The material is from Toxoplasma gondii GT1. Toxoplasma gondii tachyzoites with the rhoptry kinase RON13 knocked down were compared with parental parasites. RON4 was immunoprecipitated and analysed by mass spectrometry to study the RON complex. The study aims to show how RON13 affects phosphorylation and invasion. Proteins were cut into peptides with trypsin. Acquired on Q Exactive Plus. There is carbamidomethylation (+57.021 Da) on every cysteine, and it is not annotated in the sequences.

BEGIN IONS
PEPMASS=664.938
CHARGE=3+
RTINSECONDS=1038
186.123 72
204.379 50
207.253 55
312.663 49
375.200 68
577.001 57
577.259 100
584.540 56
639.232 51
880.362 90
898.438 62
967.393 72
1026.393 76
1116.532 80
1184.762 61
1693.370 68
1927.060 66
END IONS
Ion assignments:
- 375.200: y3 +AER
- 577.259: y5 +SD
- 880.362: y8 +SES
- 967.393: y9 +S
- 1026.393: b10
Candidate: NDSEAHDSVASSESSDAER
Chance of being right: 60%
Could also be: -
Neutral mass: 1991.792 Da